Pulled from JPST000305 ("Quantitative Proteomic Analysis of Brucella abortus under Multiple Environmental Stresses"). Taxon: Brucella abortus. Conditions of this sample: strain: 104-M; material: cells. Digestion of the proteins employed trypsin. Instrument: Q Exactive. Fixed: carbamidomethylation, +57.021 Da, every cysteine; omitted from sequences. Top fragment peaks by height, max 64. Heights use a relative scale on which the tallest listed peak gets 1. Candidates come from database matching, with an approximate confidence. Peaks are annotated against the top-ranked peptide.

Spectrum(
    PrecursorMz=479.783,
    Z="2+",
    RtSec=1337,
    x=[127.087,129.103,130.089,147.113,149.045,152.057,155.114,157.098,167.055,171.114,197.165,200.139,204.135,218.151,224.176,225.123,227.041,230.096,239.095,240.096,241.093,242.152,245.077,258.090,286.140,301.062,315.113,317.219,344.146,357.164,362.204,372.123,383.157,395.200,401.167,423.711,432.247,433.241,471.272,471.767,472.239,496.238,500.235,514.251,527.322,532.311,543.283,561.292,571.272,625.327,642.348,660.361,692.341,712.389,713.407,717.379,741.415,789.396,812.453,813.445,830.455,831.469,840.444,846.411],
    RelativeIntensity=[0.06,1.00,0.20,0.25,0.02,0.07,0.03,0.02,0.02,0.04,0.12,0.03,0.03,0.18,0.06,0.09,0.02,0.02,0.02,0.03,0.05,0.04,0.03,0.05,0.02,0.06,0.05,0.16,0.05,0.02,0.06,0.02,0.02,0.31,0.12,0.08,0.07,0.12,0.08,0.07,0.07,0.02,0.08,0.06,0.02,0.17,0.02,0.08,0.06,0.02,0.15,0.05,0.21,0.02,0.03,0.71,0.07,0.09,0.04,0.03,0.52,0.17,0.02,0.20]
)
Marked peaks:
| m/z | ion |
|---|---|
| 129.103 | y1-H2O |
| 147.113 | y1 |
| 200.139 | y2-H2O |
| 218.151 | y2 |
| 224.176 | b2-H2O |
| 286.140 | int. GVE |
| 317.219 | y3 |
| 344.146 | int. VED |
| 362.204 | b7-H2O^2 |
| 401.167 | int. GVED |
| 432.247 | y4 |
| 471.272 | precursor-NH3^2 |
| 527.322 | b5 |
| 543.283 | y5-H2O |
| 561.292 | y5 |
| 625.327 | b6-NH3 |
| 642.348 | b6 |
| 660.361 | y6 |
| 717.379 | y7 |
| 741.415 | b7 |
| 812.453 | b8 |
| 813.445 | y8-NH3 |
Proposed peptide: KLGVEDVAK [0.99]
Molecular formula: C42H75N11O14
Calculated monoisotopic mass: 957.5495 Da
Share of listed intensity explained: 49%
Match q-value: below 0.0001
Neutral mass: 957.551 Da
Order not shown by the fragments: K1-L2
Looks chimeric with: IGPCVAGTGK/2 at m/z 480.25, with b2 171.114, y2 204.135, y5 433.241, y6 532.311, y7 692.341, y8 789.396, y9 846.411